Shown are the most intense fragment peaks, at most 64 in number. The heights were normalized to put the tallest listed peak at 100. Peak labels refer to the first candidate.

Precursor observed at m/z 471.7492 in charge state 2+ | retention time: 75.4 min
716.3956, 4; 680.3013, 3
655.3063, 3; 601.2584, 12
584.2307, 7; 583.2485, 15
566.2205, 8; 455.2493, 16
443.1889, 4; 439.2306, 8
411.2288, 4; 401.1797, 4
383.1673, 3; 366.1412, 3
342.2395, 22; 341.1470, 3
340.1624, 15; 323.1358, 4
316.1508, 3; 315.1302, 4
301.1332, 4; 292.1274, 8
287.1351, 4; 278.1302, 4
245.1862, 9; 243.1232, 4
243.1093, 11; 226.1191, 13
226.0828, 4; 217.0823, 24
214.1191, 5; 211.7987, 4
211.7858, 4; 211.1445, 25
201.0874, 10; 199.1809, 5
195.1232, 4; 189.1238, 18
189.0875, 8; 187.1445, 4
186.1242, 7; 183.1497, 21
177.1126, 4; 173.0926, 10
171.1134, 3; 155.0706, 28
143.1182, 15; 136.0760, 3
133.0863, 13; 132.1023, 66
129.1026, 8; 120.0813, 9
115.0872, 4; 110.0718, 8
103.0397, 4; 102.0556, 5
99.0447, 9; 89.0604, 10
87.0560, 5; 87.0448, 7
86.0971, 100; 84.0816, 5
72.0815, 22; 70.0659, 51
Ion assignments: 70.0659 -> Imm-P, 86.0971 -> Imm-L/I, 87.0560 -> Imm-N, 102.0556 -> Imm-E, 132.1023 -> y(1), 173.0926 -> a(2), 183.1497 -> int(PL-CO), 201.0874 -> b(2), 211.1445 -> int(PL), 243.1093 -> int(NQ), 245.1862 -> y(2), 287.1351 -> a(3), 315.1302 -> b(3), 342.2395 -> y(3), 401.1797 -> int(NQGT), 443.1889 -> b(4), 583.2485 -> b(6)-H2O, 584.2307 -> b(6)-NH3, 601.2584 -> b(6), 680.3013 -> b(7)-H2O
Interpretation: AENQGTPLL (near certain, 99%)
Calculated mass: 941.4818 Da
Precursor error: +2.2 ppm
Bond coverage: 6 of 8
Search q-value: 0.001
Species: Homo sapiens
Precursor neutral mass: 941.484 Da
Order taken from the database: A1-E2, G5-T6

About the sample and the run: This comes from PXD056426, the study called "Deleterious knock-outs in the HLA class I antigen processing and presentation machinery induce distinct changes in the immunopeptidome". Sample from Homo sapiens. No protease was added before measurement. Fragmentation was carried out by HCD, with Q Exactive HF as the instrument.